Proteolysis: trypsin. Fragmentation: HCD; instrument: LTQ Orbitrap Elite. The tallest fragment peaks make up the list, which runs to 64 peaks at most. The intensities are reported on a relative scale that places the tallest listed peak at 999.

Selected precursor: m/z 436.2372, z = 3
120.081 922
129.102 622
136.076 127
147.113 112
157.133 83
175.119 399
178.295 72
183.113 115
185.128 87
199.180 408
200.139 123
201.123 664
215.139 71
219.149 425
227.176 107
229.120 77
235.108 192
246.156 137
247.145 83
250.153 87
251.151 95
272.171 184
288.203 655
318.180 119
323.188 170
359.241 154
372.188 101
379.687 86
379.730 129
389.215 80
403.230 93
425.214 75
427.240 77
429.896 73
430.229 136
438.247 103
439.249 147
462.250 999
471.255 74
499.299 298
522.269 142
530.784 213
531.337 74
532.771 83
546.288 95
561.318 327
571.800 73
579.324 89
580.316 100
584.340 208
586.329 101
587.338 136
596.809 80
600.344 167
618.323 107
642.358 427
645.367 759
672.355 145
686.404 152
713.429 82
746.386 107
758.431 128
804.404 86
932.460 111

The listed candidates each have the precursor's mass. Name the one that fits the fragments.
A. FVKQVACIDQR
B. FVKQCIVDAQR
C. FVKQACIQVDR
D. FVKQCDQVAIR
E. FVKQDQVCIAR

FVKQDQVCIAR, choice E.

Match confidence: near certain, 99%
Annotated peaks:
y1 175.12
y2 246.16
y3 359.24
y4 462.25
y5 561.32
y7 804.40
y8 932.46
y9^2 530.78
y10^2 580.32
b2 247.15
b5 618.32
b6 746.39
y6-NH3 672.36
y10-NH3^2 571.80
b9-H2O^2 522.27
a2 219.15
prec-H2O^3 430.23
internal-KQD 372.19
internal-VKQD 471.26
imm. F 120.08